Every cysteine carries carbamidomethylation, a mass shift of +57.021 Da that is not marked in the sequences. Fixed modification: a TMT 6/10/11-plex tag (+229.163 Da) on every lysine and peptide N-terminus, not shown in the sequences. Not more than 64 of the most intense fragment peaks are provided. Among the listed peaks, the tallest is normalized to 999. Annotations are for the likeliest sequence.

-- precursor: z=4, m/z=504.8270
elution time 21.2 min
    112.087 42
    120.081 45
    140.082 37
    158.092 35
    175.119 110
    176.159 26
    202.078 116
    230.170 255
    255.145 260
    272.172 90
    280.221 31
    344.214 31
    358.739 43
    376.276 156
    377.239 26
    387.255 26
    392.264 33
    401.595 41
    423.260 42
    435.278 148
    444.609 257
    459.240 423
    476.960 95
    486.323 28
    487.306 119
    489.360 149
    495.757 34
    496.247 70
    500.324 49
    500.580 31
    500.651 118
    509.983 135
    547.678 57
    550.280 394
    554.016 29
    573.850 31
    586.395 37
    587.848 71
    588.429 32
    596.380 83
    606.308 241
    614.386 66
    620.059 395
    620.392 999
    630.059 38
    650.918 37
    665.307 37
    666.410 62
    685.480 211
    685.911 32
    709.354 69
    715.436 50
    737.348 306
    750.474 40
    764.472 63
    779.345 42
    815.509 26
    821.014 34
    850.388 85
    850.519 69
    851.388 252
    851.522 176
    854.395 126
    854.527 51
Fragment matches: 376.276 is y1 +K, 489.360 is y2 +I, 588.429 is y3 +V, 685.480 is y4 +P, 586.395 is y6^2 +KE, 650.918 is y7^2 +E, 715.436 is y8^2 +E, 358.739 is b2^2 +KE, 423.260 is b3^2 +E, 401.595 is b4^3 +K, 666.410 is b5^2 +E, 444.609 is b5^3, 476.960 is b6^3 +P, 764.472 is b7^2 +V, 509.983 is b7^3, 821.014 is b8^2 +I, 547.678 is b8^3, 500.324 is precursor-H2O^4, 230.170 is intact tag
Candidate peptides: {"KEEKEPVIK": "99%"}
Mods: only the fixed ones
Monoisotopic mass: 2015.2802 Da
Error: -0.6 ppm
Bond coverage: 8 of 8
From protein: Tricorn protease homolog (EU348_13715, A0A411DP80)
Position in protein: 561-569
Neutral mass: 2015.279 Da
Order taken from the database: none

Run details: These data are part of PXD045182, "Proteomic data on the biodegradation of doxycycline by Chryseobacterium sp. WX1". Source species: Chryseobacterium sp. P567. Sample details: strain: WX1; material: cells; time: 24 h; medium: doxycycline degradation medium. Proteins were digested with trypsin. Precursors were fragmented using HCD; instrument: Orbitrap Exploris 480.